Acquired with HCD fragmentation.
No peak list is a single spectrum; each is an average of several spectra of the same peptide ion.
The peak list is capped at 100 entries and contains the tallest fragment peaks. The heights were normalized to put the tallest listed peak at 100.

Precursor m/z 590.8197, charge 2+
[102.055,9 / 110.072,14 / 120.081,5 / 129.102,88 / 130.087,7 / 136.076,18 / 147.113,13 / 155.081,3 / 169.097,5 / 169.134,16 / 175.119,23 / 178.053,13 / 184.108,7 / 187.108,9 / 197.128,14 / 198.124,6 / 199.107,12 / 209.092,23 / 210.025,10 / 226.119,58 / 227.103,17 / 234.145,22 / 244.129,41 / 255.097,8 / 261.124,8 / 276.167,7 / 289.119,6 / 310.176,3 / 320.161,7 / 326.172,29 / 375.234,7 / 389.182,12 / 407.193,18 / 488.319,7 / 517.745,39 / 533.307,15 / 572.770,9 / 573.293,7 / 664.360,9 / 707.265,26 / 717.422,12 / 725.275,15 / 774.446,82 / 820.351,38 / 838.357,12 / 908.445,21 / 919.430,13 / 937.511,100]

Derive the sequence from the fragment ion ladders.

The precursor is at m/z 590.8197, its charge is 2+, and its neutral mass is 1179.625 Da.

Reading from the C-terminal end, the y series starts at water plus a proton (19.018):
y1 175.119: +156.101 = R
y2 276.167: +101.048 = T
y3 375.234: +99.067 = V
y4 488.319: +113.085 = L/I
y6 717.422: +229.103 = a gap that could be Q + T
y7 774.446: +57.024 = G
y8 937.511: +163.065 = Y
Gap between the last y ion and the whole peptide (MH+): 243.12 = a gap that could be D + K, or R + S

b series read N-terminus first; origin at a proton (1.007):
b2 244.129: +243.122 = a gap that could be D + K, or R + S
b3 407.193: +163.064 = Y

That gives [gap 243.122]YG[gap 229.103]LVTR; these steps do not settle the rest. Read L as L or I.

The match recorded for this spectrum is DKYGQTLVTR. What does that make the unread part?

DK accounts for the 243.122 gap (calc. 243.122).
QT accounts for the 229.103 gap (calc. 229.106).
Its calculated mass is 1179.625 Da, and the precursor gives 1179.625.

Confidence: 99%
Assignments: 175.119 (y(1)), 276.167 (y(2)), 375.234 (y(3)), 488.319 (y(4)), 717.422 (y(6)), 774.446 (y(7)), 937.511 (y(8)), 533.307 (y(9)^2), 244.129 (b(2)), 407.193 (b(3)), 226.119 (b(2)-18), 227.103 (b(2)-17), 389.182 (b(3)-18), 136.076 (imm(Y))